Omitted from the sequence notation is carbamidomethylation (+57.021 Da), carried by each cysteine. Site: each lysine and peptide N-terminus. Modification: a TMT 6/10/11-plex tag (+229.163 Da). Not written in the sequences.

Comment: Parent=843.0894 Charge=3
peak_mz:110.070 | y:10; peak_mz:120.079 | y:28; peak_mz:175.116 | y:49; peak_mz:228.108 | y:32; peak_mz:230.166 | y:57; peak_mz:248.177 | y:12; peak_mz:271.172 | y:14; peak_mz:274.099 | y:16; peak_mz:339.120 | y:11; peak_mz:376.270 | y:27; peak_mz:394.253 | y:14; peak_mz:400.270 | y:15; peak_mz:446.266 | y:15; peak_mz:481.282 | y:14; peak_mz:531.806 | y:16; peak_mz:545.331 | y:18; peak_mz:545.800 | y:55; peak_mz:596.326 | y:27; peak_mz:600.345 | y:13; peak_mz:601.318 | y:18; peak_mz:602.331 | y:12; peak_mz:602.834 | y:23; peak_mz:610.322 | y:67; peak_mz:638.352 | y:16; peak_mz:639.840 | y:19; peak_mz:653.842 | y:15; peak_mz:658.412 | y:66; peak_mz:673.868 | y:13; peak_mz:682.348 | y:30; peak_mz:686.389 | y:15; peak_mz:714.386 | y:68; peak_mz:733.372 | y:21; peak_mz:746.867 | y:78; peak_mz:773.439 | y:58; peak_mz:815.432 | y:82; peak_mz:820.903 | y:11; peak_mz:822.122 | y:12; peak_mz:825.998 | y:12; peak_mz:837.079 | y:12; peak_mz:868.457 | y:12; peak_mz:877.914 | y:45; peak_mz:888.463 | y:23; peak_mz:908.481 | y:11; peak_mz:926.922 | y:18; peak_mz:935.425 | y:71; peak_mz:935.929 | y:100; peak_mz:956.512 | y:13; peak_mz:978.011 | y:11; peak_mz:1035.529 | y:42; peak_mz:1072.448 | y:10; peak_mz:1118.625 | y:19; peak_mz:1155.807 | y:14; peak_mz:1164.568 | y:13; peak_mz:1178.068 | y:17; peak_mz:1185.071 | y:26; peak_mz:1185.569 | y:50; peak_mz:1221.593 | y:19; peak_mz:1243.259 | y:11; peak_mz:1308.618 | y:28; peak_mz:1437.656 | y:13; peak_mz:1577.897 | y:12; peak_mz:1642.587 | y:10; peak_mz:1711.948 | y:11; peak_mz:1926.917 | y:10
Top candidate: AKESSEESGEFDDLVSALR [0.99]
PTMs: only the fixed ones
Chemical formula: C102[13C]8H177N25[15N]2O40
Precursor mass error: -15.5 ppm
Backbone bonds with an ion: 13 of 18
Protein's organism: Mus musculus
Assignments: 120.079 is imm(F), 175.116 is y1, 230.166 is tag ion, 271.172 is y2-NH3, 274.099 is int. ESG, 394.253 is b3^2, 446.266 is y4, 481.282 is b5^2, 545.331 is y5, 545.800 is b6^2, 601.318 is b7-H2O^2, 610.322 is b7^2, 653.842 is b8^2, 658.412 is y6, 682.348 is b9^2, 746.867 is b10^2, 773.439 is y7, 837.079 is prec-H2O^3, 877.914 is b12^2, 888.463 is y8, 935.425 is b13^2, 935.929 is b13^2 M+1, 1035.529 is y9, 1164.568 is y10, 1221.593 is y11, 1308.618 is y12, 1437.656 is y13

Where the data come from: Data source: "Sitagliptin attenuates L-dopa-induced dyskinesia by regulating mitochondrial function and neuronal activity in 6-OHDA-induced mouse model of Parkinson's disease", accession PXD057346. The material is from Mus musculus. Experimental condition: run type: fraction series; material: striatum; mixed conditions: vehicle + L-dopa and sitagliptin + L-dopa; fraction: fraction 09. The digest was prepared with trypsin. Measured on Orbitrap Exploris 240 (HCD).